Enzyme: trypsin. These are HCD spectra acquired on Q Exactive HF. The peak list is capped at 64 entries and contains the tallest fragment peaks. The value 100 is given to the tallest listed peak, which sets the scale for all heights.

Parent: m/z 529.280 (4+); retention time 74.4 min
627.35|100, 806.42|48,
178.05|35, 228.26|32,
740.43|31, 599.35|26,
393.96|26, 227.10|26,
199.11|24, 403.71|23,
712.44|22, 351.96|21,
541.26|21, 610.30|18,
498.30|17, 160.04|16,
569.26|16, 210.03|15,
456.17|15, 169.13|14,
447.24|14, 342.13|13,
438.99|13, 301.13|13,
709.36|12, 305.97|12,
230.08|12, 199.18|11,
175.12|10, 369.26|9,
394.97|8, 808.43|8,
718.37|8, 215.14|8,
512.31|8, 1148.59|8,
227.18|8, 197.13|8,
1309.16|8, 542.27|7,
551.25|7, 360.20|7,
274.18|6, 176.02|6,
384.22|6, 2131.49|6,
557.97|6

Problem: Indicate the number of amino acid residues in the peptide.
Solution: 18 amino acid residues.

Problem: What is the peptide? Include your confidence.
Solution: RLVEELPEDGGLPVYHYK [secure]

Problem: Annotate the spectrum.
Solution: 230.08 [DGG internal], 342.13 [PED internal], 360.20 [PVY internal], 369.26 [b3], 403.71 [y6^2], 447.24 [y3], 456.17 [PEDGG internal], 498.30 [b4], 569.26 [PEDGGL internal], 599.35 [a5], 610.30 [y4], 627.35 [b5], 709.36 [y5], 712.44 [a6], 740.43 [b6], 806.42 [y6], 1148.59 [y10]